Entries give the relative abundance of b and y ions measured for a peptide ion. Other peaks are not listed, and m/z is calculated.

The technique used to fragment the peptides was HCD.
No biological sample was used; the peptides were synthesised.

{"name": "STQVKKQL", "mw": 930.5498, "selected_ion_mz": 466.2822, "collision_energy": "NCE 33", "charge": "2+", "msms": [[132.102,450,"y1"],[189.087,929,"b2"],[260.160,300,"y2"],[317.146,480,"b3"],[372.242,320,"y6²⁺"],[388.255,629,"y3"],[400.735,400,"b7²⁺"],[416.214,320,"b4"],[422.766,729,"y7²⁺"],[516.350,999,"y4"],[615.419,879,"y5"],[672.404,340,"b6"],[743.477,669,"y6"],[800.462,100,"b7"]]}

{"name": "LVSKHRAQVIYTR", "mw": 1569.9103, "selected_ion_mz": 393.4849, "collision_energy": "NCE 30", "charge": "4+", "msms": [[175.119,150,"y1"],[213.160,90,"b2"],[220.119,20,"y3²⁺"],[276.167,220,"y2"],[300.192,20,"b3"],[307.519,20,"b8³⁺"],[361.227,10,"b6²⁺"],[381.884,30,"y9³⁺"],[424.583,40,"y10³⁺"],[439.230,999,"y3"],[453.593,140,"y11³⁺"],[460.775,450,"b8²⁺"],[486.616,100,"y12³⁺"],[503.793,50,"y8²⁺"],[510.309,370,"b9²⁺"],[552.314,140,"y4"],[566.851,20,"b10²⁺"],[572.323,340,"y9²⁺"],[636.370,80,"y10²⁺"],[651.382,20,"y5"],[679.886,130,"y11²⁺"],[920.542,40,"b8"]]}

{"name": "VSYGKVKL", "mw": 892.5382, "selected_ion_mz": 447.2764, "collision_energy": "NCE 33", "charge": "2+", "msms": [[132.102,140,"y1"],[187.108,460,"b2"],[260.197,380,"y2"],[272.694,30,"y5²⁺"],[354.226,240,"y6²⁺"],[359.265,180,"y3"],[397.742,260,"y7²⁺"],[407.193,30,"b4"],[487.360,100,"y4"],[535.287,749,"b5"],[544.382,659,"y5"],[634.356,80,"b6"],[707.445,619,"y6"],[794.477,999,"y7"]]}

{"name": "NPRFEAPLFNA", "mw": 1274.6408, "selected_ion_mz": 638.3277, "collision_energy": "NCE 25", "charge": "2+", "msms": [[204.098,430,"y2"],[351.166,180,"y3"],[358.180,20,"b6²⁺"],[368.204,20,"b3"],[406.706,340,"b7²⁺"],[463.248,180,"b8²⁺"],[515.273,20,"b4"],[536.782,400,"b9²⁺"],[561.303,300,"y5"],[581.306,10,"y10²⁺"],[593.804,220,"b10²⁺"],[632.340,80,"y6"],[644.315,210,"b5"],[715.352,739,"b6"],[812.405,20,"b7"],[908.451,30,"y8"],[925.489,999,"b8"],[1072.557,779,"b9"]]}

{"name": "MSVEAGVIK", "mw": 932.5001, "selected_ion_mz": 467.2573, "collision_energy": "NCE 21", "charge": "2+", "msms": [[147.113,50,"y1"],[219.080,440,"b2"],[260.197,40,"y2"],[318.148,40,"b3"],[358.221,110,"y7²⁺"],[401.737,40,"y8²⁺"],[416.287,60,"y4"],[447.191,30,"b4"],[487.324,170,"y5"],[616.366,470,"y6"],[674.318,20,"b7"],[715.435,809,"y7"],[787.402,10,"b8"],[802.467,999,"y8"]]}

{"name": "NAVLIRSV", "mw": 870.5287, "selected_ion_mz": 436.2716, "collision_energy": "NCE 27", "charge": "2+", "msms": [[186.087,350,"b2"],[205.118,10,"y2"],[285.156,290,"b3"],[294.197,30,"y5²⁺"],[343.732,10,"y6²⁺"],[361.219,90,"y3"],[398.240,20,"b4"],[474.303,350,"y4"],[587.388,999,"y5"],[686.456,659,"y6"],[757.493,50,"y7"]]}

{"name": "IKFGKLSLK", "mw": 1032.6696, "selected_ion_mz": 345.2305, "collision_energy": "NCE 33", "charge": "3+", "msms": [[147.113,999,"y1"],[230.660,20,"y4²⁺"],[242.186,160,"b2"],[260.197,360,"y2"],[287.689,10,"b5²⁺"],[294.708,60,"y5²⁺"],[323.218,130,"y6²⁺"],[347.229,909,"y3"],[387.747,30,"b7²⁺"],[389.255,70,"b3"],[396.753,370,"y7²⁺"],[446.276,420,"b4"],[460.313,599,"y4"],[460.800,210,"y8²⁺"],[574.371,60,"b5"],[588.408,150,"y5"],[645.429,829,"y6"],[774.487,100,"b7"],[792.498,519,"y7"]]}